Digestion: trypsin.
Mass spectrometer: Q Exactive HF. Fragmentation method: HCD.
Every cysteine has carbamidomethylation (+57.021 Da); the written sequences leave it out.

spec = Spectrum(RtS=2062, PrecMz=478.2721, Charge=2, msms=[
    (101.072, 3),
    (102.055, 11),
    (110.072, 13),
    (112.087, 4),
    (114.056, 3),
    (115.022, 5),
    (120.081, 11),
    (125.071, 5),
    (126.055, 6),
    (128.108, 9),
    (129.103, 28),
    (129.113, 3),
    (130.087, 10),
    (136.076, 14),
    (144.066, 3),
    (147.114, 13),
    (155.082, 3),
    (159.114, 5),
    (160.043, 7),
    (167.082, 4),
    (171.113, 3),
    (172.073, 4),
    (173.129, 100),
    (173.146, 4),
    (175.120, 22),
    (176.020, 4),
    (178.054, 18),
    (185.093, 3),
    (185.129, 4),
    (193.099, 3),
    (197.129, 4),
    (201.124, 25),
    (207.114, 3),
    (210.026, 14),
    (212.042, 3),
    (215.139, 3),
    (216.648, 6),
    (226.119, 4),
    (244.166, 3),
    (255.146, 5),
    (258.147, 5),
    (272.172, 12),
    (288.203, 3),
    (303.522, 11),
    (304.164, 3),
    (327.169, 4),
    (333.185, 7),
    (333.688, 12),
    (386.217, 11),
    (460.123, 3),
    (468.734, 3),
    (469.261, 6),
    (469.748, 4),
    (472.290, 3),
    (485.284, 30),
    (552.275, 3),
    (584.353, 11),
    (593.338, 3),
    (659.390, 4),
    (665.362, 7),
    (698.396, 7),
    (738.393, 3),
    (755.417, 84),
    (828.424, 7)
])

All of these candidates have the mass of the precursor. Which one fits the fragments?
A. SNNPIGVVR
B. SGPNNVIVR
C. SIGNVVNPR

C, i.e. SIGNVVNPR. b and y ions with a match: 1 for A, 1 for B and 9 for C.

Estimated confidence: almost certain
Peak labels:
175.120	y1
272.172	y2
386.217	y3
485.284	y4
584.353	y5
698.396	y6
755.417	y7
201.124	b2
258.147	b3
255.146	y2-NH3
738.393	y7-NH3
173.129	a2
469.261	p-H2O^2+
171.113	IG internal
172.073	GN internal
112.087	immonium R-NH3
129.113	immonium R